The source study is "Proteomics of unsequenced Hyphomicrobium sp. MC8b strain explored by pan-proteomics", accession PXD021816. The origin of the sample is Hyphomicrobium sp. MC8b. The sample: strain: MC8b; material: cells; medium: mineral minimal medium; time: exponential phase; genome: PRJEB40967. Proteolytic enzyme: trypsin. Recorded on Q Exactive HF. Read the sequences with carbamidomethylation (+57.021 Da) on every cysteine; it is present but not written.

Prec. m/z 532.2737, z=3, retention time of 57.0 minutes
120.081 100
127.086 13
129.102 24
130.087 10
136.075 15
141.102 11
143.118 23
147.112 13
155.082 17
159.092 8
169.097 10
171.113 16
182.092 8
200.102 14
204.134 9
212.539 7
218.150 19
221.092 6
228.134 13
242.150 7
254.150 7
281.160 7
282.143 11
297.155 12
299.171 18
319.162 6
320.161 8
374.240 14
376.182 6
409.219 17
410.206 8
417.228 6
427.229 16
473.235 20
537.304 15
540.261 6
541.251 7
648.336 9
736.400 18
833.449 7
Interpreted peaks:
  120.081 immonium F
  127.086 GP-CO internal
  129.102 y1-H2O
  130.087 y1-NH3
  136.075 immonium Y
  141.102 PA-CO internal
  143.118 AV-CO internal
  147.112 y1
  155.082 GP internal
  169.097 PA internal
  171.113 AV internal
  182.092 b2-H2O
  200.102 b2
  218.150 y2
  221.092 YG internal
  228.134 VQ internal
  281.160 b3-H2O
  282.143 b3-NH3
  297.155 PAQ internal
  299.171 b3
  320.161 YGV internal
  374.240 y4
  409.219 b4-H2O
  410.206 b4-NH3
  417.228 y8++
  427.229 b4
  537.304 y5
  540.261 b5-H2O
  648.336 y6-NH3
  736.400 y7
  833.449 y8
Match: QAVQMFGPAQYGVAK
Confidence: almost certain
Formula: C72H111N19O20S | Mass error: +1.2 ppm | Bond coverage: 9 of 14 | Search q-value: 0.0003 | Neutral mass: 1593.799 Da | Order taken from the database: Q1-A2, M5-G7, A9-Q10, G12-V13